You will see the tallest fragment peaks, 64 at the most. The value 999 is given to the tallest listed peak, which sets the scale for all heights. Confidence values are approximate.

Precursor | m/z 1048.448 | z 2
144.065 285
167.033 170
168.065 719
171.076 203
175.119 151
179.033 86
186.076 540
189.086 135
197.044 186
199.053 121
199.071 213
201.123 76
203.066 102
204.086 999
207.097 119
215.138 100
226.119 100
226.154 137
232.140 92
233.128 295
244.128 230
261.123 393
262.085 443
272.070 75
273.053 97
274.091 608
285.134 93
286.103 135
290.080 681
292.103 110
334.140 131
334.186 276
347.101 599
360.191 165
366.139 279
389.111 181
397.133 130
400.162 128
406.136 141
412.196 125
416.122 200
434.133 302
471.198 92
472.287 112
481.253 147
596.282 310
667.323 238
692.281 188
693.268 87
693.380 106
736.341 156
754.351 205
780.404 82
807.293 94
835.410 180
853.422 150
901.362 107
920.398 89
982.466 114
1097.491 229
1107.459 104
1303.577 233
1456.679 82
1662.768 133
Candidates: {"C(cam)EGSPYVPVHFDASVEDST": "85%", "none of these": "15%"}
Mods: carbamidomethylation on C1 | Elemental formula: C90H130N22O34S | Calculated mass: 2094.8841 Da | Share of listed intensity explained: 34% | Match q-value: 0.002 | Protein match: Ribonuclease pancreatic (RNASE1, P07998) | Position in protein: 138-156 | Taxon: Homo sapiens | Cleavage: one end was not made by the enzyme
Ions assigned: [(290.080, "b2"), (347.101, "b3"), (262.085, "a2"), (596.282, "int. PVHFD"), (434.133, "b4"), (334.186, "int. PVH"), (667.323, "int. PVHFDA"), (1303.577, "y12"), (416.122, "b4-H2O"), (360.191, "int. PYV"), (481.253, "int. PVHF"), (406.136, "a4"), (189.086, "y2-H2O"), (1662.768, "y15"), (334.140, "int. FDA"), (400.162, "int. HFD"), (207.097, "y2"), (1107.459, "y10"), (471.198, "int. HFDA"), (272.070, "b2-H2O")]

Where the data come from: Sample source (organism): Homo sapiens. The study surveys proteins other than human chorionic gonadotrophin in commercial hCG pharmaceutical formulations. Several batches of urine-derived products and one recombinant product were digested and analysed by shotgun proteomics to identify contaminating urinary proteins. Digested with trypsin. MS/MS on Q Exactive, fragmentation by HCD.